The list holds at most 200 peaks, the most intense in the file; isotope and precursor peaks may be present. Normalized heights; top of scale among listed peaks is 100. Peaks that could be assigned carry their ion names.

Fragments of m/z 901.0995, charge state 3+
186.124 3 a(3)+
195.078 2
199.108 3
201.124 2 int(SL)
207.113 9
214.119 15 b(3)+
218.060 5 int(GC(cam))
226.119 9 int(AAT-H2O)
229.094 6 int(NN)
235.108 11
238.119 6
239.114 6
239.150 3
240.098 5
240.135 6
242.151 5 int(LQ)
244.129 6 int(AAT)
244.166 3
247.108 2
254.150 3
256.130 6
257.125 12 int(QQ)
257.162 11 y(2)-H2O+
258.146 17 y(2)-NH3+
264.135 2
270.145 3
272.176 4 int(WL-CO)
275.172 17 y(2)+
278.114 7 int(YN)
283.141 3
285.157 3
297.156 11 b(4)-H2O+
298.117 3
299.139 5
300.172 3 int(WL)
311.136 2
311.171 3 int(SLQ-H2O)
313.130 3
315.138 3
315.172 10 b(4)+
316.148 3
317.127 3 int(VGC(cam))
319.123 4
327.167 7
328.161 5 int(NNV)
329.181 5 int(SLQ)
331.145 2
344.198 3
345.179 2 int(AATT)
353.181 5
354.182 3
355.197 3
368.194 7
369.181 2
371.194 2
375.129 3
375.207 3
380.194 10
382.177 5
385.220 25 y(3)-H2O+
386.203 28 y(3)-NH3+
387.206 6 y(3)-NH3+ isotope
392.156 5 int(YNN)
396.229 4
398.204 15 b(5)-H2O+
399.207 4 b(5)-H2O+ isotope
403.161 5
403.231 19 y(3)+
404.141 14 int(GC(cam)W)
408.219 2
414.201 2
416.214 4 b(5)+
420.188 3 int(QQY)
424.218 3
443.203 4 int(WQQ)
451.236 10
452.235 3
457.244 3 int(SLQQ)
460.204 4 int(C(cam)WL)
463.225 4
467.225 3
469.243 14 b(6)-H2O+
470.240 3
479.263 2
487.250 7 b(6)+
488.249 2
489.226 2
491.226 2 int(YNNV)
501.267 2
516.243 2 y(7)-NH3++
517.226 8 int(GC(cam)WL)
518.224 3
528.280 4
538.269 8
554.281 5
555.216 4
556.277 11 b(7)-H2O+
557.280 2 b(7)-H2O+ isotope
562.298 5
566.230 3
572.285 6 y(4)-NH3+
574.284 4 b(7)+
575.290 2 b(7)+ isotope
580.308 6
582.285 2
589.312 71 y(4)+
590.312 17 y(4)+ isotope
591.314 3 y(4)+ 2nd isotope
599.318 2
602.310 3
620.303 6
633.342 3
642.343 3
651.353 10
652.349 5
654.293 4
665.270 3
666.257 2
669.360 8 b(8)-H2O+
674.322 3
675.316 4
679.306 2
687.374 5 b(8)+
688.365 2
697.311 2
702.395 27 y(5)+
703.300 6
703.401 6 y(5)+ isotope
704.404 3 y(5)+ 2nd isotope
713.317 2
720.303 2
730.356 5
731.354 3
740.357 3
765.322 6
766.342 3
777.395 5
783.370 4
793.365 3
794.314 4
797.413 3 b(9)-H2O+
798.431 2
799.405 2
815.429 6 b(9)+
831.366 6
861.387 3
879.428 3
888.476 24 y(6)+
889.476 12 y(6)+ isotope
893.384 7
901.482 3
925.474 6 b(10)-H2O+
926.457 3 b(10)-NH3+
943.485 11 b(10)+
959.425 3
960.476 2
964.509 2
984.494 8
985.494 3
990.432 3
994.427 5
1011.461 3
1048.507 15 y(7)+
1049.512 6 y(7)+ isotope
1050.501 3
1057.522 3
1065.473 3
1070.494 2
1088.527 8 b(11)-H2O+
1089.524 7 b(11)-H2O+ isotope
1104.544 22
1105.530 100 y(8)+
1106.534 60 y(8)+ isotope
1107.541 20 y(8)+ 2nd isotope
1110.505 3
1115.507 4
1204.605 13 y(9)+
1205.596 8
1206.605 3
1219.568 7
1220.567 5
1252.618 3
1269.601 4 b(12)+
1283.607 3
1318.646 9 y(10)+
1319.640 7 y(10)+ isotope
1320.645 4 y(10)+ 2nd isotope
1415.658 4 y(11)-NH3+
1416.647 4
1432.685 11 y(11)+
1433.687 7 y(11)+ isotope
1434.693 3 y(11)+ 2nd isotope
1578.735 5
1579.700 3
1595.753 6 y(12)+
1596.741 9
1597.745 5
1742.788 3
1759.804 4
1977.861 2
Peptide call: AAATTASLQQYYNNVGC(cam)WLWQQK
ID confidence: confident, 99%
Molecular formula: C121H177N33O36S | Calculated mass: 2700.2755 Da | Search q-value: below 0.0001 | Precursor neutral mass: 2700.277 Da
Likely co-fragmented peptide: SFFSLDPETPASFMPK (2+), giving b(2)+ 235.108, y(2)+ 244.166, y(3)+ 375.207, b(3)+ 382.177, y(7)+ 777.395, y(10)+ 1104.544, y(11)+ 1219.568

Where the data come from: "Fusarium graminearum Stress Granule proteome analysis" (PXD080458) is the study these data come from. The sample under study is from Fusarium graminearum. The sample: extract: stress granule-enriched fraction. The digesting enzyme was trypsin. The data come from Q Exactive.